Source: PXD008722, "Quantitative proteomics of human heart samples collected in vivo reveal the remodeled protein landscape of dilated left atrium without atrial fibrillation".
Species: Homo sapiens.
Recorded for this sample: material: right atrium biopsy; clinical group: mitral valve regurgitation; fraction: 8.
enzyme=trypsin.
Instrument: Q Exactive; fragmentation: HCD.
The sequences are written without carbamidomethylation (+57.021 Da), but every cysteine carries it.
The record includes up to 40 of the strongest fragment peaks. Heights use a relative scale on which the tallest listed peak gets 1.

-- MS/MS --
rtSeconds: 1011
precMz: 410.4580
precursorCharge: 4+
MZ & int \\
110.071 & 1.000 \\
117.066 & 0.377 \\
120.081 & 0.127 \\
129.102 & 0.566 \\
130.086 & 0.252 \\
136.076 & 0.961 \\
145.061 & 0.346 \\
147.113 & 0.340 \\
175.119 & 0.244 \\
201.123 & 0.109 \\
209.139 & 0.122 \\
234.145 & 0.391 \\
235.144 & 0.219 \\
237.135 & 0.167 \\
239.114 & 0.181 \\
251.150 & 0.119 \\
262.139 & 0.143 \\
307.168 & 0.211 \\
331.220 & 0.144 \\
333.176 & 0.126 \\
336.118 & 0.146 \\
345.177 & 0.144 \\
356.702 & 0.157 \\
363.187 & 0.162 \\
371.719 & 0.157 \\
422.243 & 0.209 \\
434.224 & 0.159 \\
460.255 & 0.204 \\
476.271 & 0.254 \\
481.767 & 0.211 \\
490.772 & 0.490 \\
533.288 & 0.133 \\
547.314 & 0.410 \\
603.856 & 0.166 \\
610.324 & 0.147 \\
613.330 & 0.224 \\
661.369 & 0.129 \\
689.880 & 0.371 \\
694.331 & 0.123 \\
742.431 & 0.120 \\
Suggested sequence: SGSSTHQLEVHIESK
Match confidence: near certain
Other possibilities: nothing close
PTMs: none | Calculated mass: 1637.8009 Da | Intensity explained: 51% | Backbone bonds with an ion: 8 of 14 | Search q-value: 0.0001 | Protein: Bone morphogenetic protein 10 (BMP10, O95393) | Position in protein: 213-227 | Protein's organism: Homo sapiens | Observed mass: 1637.803 Da | Order not shown by the fragments: S1-G2, S3-T5, H6-E9
Ions assigned:
m/z 110.071: imm H
m/z 129.102: y1-H2O
m/z 234.145: y2
m/z 117.066: a2
m/z 145.061: b2
m/z 147.113: y1
m/z 476.271: y4
m/z 130.086: y1-NH3
m/z 613.330: y5
m/z 307.168: y5^2+
m/z 239.114: internal TH
m/z 237.135: internal VH
m/z 363.187: y3
m/z 356.702: y6^2+
m/z 610.324: y10^2+
m/z 345.177: y3-H2O
m/z 694.331: b13-H2O^2+
m/z 209.139: internal VH-CO
m/z 251.150: internal HI